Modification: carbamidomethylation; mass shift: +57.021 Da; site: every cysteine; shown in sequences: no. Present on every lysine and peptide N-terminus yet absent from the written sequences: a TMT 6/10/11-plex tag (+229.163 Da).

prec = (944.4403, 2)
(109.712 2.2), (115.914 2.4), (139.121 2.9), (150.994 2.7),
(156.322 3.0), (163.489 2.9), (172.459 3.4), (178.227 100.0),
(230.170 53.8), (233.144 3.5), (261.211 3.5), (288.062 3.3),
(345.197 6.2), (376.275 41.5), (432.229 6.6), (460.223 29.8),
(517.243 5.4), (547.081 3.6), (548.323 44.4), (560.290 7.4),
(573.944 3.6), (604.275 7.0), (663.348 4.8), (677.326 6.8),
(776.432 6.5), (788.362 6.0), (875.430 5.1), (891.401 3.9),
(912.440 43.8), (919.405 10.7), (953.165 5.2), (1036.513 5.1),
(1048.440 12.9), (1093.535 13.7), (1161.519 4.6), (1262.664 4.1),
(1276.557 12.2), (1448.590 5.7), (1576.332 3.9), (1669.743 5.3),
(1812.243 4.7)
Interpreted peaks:
ion	m/z
y1	376.275
y3	548.323
y4	663.348
y5	776.432
y7	1036.513
b1	345.197
b2	460.223
b3	517.243
b4	604.275
b6-64	788.362
b7-64	919.405
b8-64	1048.440
b9-64	1161.519
b10-64	1276.557
b12-64	1448.590
a2	432.229
precursor-64^2+	912.440
whole tag	230.170
Possible sequences:
1) DDGSTM[Oxidation]MEIDGDK	probable, 95%
Modifications: oxidation on M6; Molecular formula: C70[13C]8H128N16[15N]2O31S2; Explained intensity: 61%; Bonds covered: 9 of 12

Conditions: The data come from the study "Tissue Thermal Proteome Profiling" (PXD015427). This one is from Rattus norvegicus. Thermal proteome profiling is applied to tissues from animals dosed with the histone deacetylase inhibitor panobinostat, and to whole blood, to map proteome-wide thermal stability and organ-specific target and off-target engagement. Samples heated across a temperature range are multiplexed with TMT10 labels, so each run holds several temperature points. Protein cleavage by trypsin. Spectra from Q Exactive, fragmentation method HCD.